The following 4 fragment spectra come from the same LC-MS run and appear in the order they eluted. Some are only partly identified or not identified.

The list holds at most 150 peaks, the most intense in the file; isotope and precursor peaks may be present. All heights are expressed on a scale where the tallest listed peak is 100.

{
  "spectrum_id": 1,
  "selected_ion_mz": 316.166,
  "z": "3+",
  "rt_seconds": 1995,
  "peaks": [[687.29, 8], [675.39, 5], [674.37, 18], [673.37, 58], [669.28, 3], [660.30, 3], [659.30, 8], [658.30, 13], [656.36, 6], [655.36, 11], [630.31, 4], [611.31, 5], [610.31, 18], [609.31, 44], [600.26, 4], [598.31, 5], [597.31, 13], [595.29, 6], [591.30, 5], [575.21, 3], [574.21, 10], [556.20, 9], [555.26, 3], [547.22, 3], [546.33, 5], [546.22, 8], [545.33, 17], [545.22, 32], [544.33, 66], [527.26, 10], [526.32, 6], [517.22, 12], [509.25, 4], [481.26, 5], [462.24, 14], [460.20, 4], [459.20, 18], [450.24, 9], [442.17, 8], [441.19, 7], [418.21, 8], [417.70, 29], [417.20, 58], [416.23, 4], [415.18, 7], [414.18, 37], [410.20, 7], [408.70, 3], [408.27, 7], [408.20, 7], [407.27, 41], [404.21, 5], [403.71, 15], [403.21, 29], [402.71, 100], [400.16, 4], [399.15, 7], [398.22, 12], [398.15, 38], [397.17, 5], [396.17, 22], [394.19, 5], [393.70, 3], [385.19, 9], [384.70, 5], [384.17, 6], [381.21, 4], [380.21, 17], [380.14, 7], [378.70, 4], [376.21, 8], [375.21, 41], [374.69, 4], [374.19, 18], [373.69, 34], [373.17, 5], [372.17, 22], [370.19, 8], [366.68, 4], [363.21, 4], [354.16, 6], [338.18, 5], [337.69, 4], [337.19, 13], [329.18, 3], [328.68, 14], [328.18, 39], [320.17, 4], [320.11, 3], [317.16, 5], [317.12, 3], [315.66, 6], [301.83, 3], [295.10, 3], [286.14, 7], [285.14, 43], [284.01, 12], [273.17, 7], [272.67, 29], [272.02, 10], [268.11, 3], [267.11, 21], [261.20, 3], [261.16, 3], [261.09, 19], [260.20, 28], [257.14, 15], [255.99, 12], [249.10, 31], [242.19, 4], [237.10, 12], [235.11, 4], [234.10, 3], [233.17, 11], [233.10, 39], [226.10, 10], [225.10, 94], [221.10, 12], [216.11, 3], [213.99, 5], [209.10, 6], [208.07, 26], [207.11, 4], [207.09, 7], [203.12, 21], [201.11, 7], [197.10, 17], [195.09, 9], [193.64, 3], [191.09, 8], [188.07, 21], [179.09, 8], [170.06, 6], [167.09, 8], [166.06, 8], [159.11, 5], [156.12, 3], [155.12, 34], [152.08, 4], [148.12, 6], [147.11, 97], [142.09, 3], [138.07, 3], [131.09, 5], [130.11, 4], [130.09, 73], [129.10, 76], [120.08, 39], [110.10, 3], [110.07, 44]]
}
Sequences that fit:
1) [Carbamyl]-VMEHFIK	0.99
Modified residues: carbamylation on the N-terminus | Protein: Endoplasmic reticulum chaperone BiP (HSPA5, P11021) | Measured neutral mass: 945.476 Da
Annotated peaks: {"402.71": "y6^2+", "147.11": "y1", "129.10": "y1-H2O", "130.09": "y1-NH3", "544.33": "y4", "673.37": "y5", "110.07": "Imm-H", "407.27": "y3", "328.18": "y5-H2O^2+", "120.08": "Imm-F", "398.15": "int. MEH", "414.18": "int. EHF", "545.22": "int. MEHF", "272.67": "y4^2+", "403.21": "y6^2+ 13C", "260.20": "y2", "396.17": "int. EHF-H2O", "674.37": "y5 13C", "545.33": "y4 13C", "403.71": "y6^2+ 13C2", "328.68": "y5-H2O^2+ 13C", "337.19": "y5^2+", "398.22": "int. HFI", "655.36": "y5-H2O", "527.26": "int. EHFI", "659.30": "a5", "687.29": "b5", "546.22": "int. MEHF 13C", "415.18": "int. EHF 13C", "399.15": "int. MEH 13C", "273.17": "y4^2+ 13C", "408.27": "y3 13C", "380.14": "int. MEH-H2O", "148.12": "y1 13C", "656.36": "y5-H2O 13C", "526.32": "y4-H2O", "397.17": "int. EHF-H2O 13C", "394.19": "y6-NH3^2+", "404.21": "y6^2+ 13C3", "131.09": "y1-NH3 13C", "546.33": "y4 13C2", "242.19": "y2-H2O", "130.11": "y1-H2O 13C", "337.69": "y5^2+ 13C", "329.18": "y5-H2O^2+ 13C2", "547.22": "int. MEHF 13C2", "261.20": "y2 13C", "669.28": "b5-H2O", "660.30": "a5 13C"}

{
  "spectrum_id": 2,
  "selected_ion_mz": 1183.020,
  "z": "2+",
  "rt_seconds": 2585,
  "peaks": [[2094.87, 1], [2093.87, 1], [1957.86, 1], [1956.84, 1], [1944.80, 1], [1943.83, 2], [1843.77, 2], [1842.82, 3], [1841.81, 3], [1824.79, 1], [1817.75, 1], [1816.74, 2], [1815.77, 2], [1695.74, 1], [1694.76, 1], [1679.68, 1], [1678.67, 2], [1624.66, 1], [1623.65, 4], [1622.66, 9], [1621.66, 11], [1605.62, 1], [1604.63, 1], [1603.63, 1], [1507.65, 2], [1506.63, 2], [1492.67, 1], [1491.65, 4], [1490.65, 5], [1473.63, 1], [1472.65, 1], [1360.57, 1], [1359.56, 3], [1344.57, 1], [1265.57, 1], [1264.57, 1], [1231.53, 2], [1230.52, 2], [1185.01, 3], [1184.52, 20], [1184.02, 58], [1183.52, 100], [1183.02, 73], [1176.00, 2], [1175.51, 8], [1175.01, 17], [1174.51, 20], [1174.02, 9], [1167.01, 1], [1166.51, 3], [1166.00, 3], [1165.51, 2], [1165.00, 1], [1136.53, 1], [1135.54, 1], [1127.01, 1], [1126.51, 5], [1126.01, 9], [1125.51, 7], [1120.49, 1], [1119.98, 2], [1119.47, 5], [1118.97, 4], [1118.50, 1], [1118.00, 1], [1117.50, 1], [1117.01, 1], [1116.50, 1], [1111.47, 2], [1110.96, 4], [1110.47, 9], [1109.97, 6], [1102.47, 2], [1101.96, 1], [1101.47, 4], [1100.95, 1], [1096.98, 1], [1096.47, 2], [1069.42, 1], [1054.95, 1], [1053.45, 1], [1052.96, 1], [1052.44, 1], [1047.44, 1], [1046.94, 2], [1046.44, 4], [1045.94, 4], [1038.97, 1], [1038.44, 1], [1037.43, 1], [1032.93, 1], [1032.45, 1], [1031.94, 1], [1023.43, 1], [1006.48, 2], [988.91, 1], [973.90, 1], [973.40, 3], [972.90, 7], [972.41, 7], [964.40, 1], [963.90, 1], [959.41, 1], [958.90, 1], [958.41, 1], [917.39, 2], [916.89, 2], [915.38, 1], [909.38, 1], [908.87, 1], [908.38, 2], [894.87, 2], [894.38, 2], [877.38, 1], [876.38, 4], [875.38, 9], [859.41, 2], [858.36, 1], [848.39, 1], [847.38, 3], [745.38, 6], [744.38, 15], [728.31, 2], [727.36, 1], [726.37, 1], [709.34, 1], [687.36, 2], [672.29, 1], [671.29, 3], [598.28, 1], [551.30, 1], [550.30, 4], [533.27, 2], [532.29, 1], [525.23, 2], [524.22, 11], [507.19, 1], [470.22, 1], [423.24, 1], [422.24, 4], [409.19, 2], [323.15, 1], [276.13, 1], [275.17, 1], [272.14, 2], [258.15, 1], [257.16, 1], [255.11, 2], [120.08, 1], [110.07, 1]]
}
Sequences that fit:
1) DRHDFGFPEEEFDGHQFQK	0.99
Modified residues: none | Protein: Interferon alpha-4 (IFNA4, P05014) | Measured neutral mass: 2364.025 Da
Annotated peaks: {"1183.52": "parent^2+ 13C", "1183.02": "parent^2+", "1184.02": "parent^2+ 13C2", "1184.52": "parent^2+ 13C3", "1174.51": "parent-NH3^2+", "1175.01": "parent-NH3^2+ 13C", "744.38": "y6", "524.22": "b4", "1621.66": "b13", "1174.02": "parent-H2O^2+", "1622.66": "b13 13C", "1110.47": "b18^2+ 13C", "1126.01": "y18^2+ 13C", "875.38": "b7", "1175.51": "parent-NH3^2+ 13C2", "1125.51": "y18^2+", "972.90": "b16^2+ 13C", "972.41": "b16^2+", "1109.97": "b18^2+", "745.38": "y6 13C", "1126.51": "y18^2+ 13C2", "1490.65": "y12", "1045.94": "b17^2+", "876.38": "b7 13C", "1110.96": "b18^2+ 13C2", "1491.65": "y12 13C", "550.30": "y4", "422.24": "y3", "1101.47": "b9", "1046.44": "b17^2+ 13C", "1623.65": "b13 13C2", "1842.82": "y15 13C", "1841.81": "y15", "973.40": "b16^2+ 13C2", "847.38": "a7", "1359.56": "b11", "671.29": "b5", "525.23": "b4 13C", "272.14": "b2", "1230.52": "b10", "728.31": "b6", "533.27": "y4-NH3", "409.19": "b3", "1102.47": "b9 13C", "908.38": "b15^2+", "859.41": "y7", "1506.63": "b12", "1176.00": "parent-NH3^2+ 13C3", "1046.94": "b17^2+ 13C2", "1678.67": "b14", "255.11": "b2-NH3", "687.36": "y5", "1231.53": "b10 13C", "1006.48": "y8", "323.15": "int. GHQ", "1679.68": "b14 13C", "908.87": "b15^2+ 13C", "423.24": "y3 13C", "1360.57": "b11 13C", "1117.50": "y9-H2O", "1047.44": "b17^2+ 13C3", "1127.01": "y18^2+ 13C3", "1264.57": "y10", "963.90": "b16-NH3^2+", "1492.67": "y12 13C2", "276.13": "int. QF", "1116.50": "y18-H2O^2+", "1037.43": "b17-NH3^2+", "848.39": "a7 13C", "110.07": "Imm-H", "1624.66": "b13 13C3", "1473.63": "y12-NH3", "258.15": "y2-NH3", "909.38": "b15^2+ 13C2", "275.17": "y2", "1100.95": "b18-H2O^2+", "1265.57": "y10 13C", "858.36": "b7-NH3", "532.29": "y4-H2O", "551.30": "y4 13C", "964.40": "b16-NH3^2+ 13C", "1694.76": "y14", "470.22": "int. GHQF", "1604.63": "b13-NH3", "877.38": "b7 13C2", "1956.84": "y16", "507.19": "b4-NH3", "672.29": "b5 13C", "1824.79": "y15-NH3", "1472.65": "y12-H2O", "973.90": "b16^2+ 13C3", "1118.50": "y9-H2O 13C", "120.08": "Imm-F", "257.16": "y2-H2O", "1605.62": "b13-NH3 13C", "727.36": "y6-NH3"}

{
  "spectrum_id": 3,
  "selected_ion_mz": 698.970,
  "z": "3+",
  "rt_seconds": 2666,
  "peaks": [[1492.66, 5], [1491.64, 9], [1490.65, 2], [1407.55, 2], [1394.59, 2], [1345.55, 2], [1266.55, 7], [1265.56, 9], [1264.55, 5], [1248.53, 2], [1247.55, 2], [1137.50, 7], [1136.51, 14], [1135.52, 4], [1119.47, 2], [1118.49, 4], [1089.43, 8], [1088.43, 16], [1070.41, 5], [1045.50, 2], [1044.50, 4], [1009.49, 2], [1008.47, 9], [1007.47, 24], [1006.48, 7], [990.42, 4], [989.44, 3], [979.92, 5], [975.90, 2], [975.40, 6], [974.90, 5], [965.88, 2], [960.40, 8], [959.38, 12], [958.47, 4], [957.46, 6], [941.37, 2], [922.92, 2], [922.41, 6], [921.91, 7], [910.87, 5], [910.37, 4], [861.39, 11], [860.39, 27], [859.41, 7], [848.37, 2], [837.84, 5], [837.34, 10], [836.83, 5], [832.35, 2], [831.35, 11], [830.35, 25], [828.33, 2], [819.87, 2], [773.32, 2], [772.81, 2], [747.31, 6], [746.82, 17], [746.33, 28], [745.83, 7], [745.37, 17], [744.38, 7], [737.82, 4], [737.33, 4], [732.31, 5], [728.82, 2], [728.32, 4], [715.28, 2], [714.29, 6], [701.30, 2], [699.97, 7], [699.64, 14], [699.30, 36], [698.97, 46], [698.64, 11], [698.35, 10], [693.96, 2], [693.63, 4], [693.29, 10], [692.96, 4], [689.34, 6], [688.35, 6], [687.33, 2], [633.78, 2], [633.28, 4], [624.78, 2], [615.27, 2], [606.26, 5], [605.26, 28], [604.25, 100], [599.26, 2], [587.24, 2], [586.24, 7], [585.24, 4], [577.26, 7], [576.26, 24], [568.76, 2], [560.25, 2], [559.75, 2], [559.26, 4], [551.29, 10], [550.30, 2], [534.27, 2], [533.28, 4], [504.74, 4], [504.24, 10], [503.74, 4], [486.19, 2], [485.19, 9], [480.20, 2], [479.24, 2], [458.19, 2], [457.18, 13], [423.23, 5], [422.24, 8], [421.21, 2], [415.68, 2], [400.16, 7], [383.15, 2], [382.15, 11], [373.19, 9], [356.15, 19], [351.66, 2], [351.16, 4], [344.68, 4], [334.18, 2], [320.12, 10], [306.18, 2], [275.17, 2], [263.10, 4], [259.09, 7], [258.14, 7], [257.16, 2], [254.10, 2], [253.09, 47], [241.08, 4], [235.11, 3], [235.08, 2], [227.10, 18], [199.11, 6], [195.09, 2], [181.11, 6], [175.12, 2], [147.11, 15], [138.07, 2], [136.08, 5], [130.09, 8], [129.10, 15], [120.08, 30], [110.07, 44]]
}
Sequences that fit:
1) HDFGFPEEEFDGHQ[Deamidated]FQK	0.80
2) HDFGFPEEEFDGHQFQ[Deamidated]K	0.20
Protein: Interferon alpha-4 (IFNA4, P05014) | Measured neutral mass: 2093.888 Da
Annotated peaks, assuming the first: {"604.25": "b5", "253.09": "b2", "698.97": "parent^3+", "110.07": "Imm-H", "699.30": "parent^3+ 13C", "120.08": "Imm-F", "746.33": "y12^2+", "605.26": "b5 13C", "860.39": "y7", "830.35": "b7", "1007.47": "y8", "576.26": "a5", "356.15": "int. PEE", "227.10": "int. PE", "745.37": "y6", "746.82": "y12^2+ 13C", "1088.43": "b9", "129.10": "y1-H2O", "147.11": "y1", "699.64": "parent^3+ 13C2", "1136.51": "y9", "457.18": "b4", "959.38": "b8", "831.35": "b7 13C", "382.15": "b3-H2O", "320.12": "int. DFG", "551.29": "y4", "504.24": "y8^2+", "837.34": "b14^2+", "693.29": "parent-NH3^3+", "1265.56": "y10", "1491.64": "y12", "1008.47": "y8 13C", "485.19": "int. PEEE", "373.19": "y6^2+", "130.09": "y1-NH3", "422.24": "y3", "1089.43": "b9 13C", "699.97": "parent^3+ 13C3", "400.16": "b3", "586.24": "b5-H2O", "921.91": "y15^2+", "258.14": "y2-NH3", "1266.55": "y10 13C", "577.26": "a5 13C", "259.09": "int. EE", "199.11": "int. PE-CO", "975.40": "b16^2+ 13C", "922.41": "y15^2+ 13C", "688.35": "y5", "837.84": "b14^2+ 13C", "606.26": "b5 13C2", "1070.41": "b9-H2O", "974.90": "b16^2+", "351.16": "b6^2+", "504.74": "y8^2+ 13C", "633.28": "y10^2+", "990.42": "y8-NH3", "263.10": "int. DF", "737.33": "y12-H2O^2+", "533.28": "y4-H2O", "241.08": "int. EE-H2O", "692.96": "parent-H2O^3+", "1118.49": "y9-H2O", "737.82": "y12-H2O^2+ 13C", "344.68": "y5^2+", "989.44": "y8-H2O", "254.10": "b2 13C", "568.76": "y9^2+", "587.24": "b5-H2O 13C", "235.08": "b2-H2O", "848.37": "y14^2+", "560.25": "y9-NH3^2+", "415.68": "b7^2+", "480.20": "b8^2+", "941.37": "b8-H2O", "458.19": "b4 13C", "534.27": "y4-NH3", "773.32": "b13^2+ 13C", "922.92": "y15^2+ 13C2", "633.78": "y10^2+ 13C", "1248.53": "y10-NH3", "701.30": "b6", "832.35": "b7 13C2", "828.33": "b14-H2O^2+", "195.09": "int. GH", "1407.55": "b12", "275.17": "y2", "257.16": "y2-H2O", "1247.55": "y10-H2O", "772.81": "b13^2+", "819.87": "y13^2+", "975.90": "b16^2+ 13C2", "486.19": "int. PEEE 13C", "351.66": "b6^2+ 13C", "965.88": "b16-H2O^2+", "1119.47": "y9-NH3", "1394.59": "y11", "383.15": "b3-H2O 13C"}

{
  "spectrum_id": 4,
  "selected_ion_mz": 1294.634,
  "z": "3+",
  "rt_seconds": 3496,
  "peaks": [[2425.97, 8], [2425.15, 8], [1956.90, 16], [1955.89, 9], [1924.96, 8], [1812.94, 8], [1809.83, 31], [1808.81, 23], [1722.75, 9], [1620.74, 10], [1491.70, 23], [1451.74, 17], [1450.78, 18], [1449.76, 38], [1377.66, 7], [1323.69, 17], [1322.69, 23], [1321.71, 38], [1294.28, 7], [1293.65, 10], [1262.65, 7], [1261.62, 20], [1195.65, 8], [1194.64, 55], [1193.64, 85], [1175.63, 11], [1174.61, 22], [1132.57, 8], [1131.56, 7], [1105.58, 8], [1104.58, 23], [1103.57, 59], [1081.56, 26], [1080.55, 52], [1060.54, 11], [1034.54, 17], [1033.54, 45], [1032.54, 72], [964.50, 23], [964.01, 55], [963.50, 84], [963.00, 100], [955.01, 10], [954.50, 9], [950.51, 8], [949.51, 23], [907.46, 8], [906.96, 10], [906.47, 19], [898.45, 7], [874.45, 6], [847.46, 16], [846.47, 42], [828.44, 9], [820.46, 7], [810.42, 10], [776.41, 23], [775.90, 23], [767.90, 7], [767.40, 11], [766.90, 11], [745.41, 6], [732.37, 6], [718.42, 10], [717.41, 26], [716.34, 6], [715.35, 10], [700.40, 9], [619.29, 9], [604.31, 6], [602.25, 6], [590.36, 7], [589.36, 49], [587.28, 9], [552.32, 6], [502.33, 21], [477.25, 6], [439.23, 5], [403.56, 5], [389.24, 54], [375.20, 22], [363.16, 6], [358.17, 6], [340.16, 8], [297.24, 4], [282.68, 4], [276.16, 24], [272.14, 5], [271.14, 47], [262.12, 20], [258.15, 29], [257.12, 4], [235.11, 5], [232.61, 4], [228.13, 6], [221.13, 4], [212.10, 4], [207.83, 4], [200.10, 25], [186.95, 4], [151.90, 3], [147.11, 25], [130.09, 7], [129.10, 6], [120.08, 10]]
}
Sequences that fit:
1) TQAISVLHEMIQQTFNLFSTEDSSAAWEQSLLEK	0.90
Modified residues: none | Measured neutral mass: 3880.880 Da
Annotated peaks: {"1032.54": "y8", "1103.57": "y9", "389.24": "y3", "589.36": "y5", "1033.54": "y8 13C", "846.47": "y7", "258.15": "y2-H2O", "717.41": "y6", "147.11": "y1", "276.16": "y2", "1104.58": "y9 13C", "1174.61": "y10", "375.20": "int. FNL", "502.33": "y4", "1034.54": "y8 13C2", "847.46": "y7 13C", "120.08": "Imm-F", "718.42": "y6 13C", "340.16": "int. QQT-H2O", "1105.58": "y9 13C2", "590.36": "y5 13C", "130.09": "y1-NH3", "1377.66": "y24-H2O^2+", "129.10": "y1-H2O", "358.17": "int. QQT", "212.10": "b2-H2O"}

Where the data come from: The sample under study is from Homo sapiens. Digestion of the proteins employed trypsin. Note that fragmentation was by HCD.